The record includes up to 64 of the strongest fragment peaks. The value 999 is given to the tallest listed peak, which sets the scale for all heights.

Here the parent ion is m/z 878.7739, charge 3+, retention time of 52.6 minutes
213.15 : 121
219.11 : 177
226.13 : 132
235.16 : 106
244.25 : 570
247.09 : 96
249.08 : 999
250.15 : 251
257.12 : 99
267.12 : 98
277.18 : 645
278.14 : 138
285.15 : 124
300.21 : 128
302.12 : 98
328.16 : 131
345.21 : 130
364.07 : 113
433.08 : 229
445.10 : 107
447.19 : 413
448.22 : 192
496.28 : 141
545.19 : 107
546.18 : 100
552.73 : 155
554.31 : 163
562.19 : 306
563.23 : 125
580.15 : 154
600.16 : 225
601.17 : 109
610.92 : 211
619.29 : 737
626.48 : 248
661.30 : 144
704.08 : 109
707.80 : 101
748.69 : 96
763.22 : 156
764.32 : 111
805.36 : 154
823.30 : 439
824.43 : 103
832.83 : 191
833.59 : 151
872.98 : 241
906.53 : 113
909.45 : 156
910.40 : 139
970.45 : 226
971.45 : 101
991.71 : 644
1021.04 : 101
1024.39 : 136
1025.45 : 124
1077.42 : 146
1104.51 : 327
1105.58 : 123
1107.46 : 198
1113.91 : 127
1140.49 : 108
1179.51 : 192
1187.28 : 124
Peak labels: 244.25: y_2, 345.21: y_3, 823.30: y_7, 970.45: y_8, 1107.46: y_9, 554.31: y_9++, 610.92: y_10++, 600.16: b_5, 763.22: b_6, 991.71: b_8, 496.28: b_8++, 1104.51: b_9, 552.73: b_9++, 626.48: b_10++, 707.80: b_11++, 832.83: b_13++, 906.53: b_14++, 1077.42: b_17++, 226.13: y_2-H2O, 328.16: y_3-NH3, 805.36: y_7-H2O, 872.98: p-H2O+++, 601.17: b_5 M+1, 824.43: y_7 M+1, 971.45: y_8 M+1, 1105.58: b_9 M+1
Suggested sequence: RLNTDYIDLFYIHFPDEHTPK
Probability: 0.99
Formula: C123H176N30O35
Explained intensity: 42%
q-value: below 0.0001
Source protein: Aldo-keto reductase IolS (iolS, P46336)
Protein positions: 113-133
Protein's organism: Bacillus subtilis
Precursor neutral mass: 2633.300 Da
Residues whose order the peaks leave open: R1-D5, I7-D8, P15-E17, P20-K21

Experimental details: The sample under study is from Bacillus subtilis subsp. subtilis NCIB 3610 = ATCC 6051 = DSM 10. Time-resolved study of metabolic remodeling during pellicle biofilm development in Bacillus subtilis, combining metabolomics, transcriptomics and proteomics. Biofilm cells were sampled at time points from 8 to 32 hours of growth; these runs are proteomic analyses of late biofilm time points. Experimental condition: strain: NCIB 3610; material: pellicle biofilm cells; time: 28 h. The proteins underwent trypsin digestion. Spectra were acquired by HCD fragmentation. Fragment m/z values are accurate only to about 0.5.